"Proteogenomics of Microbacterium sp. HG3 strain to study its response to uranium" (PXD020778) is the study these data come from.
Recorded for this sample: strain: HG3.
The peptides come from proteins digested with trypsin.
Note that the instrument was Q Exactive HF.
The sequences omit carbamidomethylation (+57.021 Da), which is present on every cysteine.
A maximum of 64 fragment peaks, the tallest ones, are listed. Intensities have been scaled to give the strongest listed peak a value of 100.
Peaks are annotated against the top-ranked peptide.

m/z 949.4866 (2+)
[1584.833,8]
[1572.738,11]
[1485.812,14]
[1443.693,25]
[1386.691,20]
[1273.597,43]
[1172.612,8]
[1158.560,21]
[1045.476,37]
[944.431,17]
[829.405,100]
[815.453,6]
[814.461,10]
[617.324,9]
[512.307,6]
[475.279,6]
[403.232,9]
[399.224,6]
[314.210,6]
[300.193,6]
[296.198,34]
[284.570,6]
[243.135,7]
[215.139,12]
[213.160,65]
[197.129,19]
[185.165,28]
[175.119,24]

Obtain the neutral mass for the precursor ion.
1896.959 Da, which is the difference m/z − 1.00728 multiplied by 2.

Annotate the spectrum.
y1 +R 175.12; y3 +ID 403.23; y5 +VD 617.32; y7 +PD 829.41; y8 +D 944.43; y9 +T 1045.48; y10 +I 1158.56; y11 +D 1273.60; y13 +GI 1443.69; y14 +E 1572.74; b2 +VL 213.16; b5 +IEG 512.31; a2 185.17; int. IT-H2O 197.13; int. IT 215.14; int. IE 243.14; int. GIDI 399.22

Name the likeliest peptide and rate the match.
VLIEGIDITDPDVDIDR (90%)

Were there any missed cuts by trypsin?
Zero.

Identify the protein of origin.
Amino acid ABC transporter ATP-binding protein (NMQ05_03680, A0ACD4B802, Microbacterium maritypicum), residues 69 to 85.

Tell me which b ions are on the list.
b2 and b5.